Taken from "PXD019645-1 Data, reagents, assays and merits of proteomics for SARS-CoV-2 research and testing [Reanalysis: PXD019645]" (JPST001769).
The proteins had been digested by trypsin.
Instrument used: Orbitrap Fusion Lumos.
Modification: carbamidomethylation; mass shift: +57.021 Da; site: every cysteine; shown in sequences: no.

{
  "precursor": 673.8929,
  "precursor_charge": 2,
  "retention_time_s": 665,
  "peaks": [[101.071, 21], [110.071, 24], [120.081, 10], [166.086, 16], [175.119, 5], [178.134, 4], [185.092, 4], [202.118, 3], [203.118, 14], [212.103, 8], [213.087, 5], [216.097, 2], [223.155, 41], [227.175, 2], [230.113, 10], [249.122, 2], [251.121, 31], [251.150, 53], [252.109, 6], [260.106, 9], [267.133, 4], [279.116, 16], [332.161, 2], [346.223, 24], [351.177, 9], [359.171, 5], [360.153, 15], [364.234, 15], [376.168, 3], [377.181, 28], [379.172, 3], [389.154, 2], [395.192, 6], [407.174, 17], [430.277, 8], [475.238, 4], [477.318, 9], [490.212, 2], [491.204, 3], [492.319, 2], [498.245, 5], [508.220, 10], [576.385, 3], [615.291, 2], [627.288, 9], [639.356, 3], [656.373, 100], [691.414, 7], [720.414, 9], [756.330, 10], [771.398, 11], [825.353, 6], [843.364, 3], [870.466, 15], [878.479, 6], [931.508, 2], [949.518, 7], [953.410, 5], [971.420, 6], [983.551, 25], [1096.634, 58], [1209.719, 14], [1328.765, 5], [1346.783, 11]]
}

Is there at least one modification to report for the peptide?
No.

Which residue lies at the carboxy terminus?
Arginine (R).

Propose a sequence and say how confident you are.
#1 HLLLVDPEGVVR [99%]

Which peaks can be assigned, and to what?
110.071 (Imm-H) | 175.119 (y1) | 185.092 (internal DP-CO) | 213.087 (internal DP) | 223.155 (a2) | 227.175 (internal LL) | 251.150 (b2) | 346.223 (b3-H2O) | 364.234 (b3) | 430.277 (y4) | 477.318 (b4) | 576.385 (b5) | 656.373 (y6) | 691.414 (b6) | 771.398 (y7) | 870.466 (y8) | 983.551 (y9) | 1096.634 (y10) | 1209.719 (y11) | 1346.783 (parent)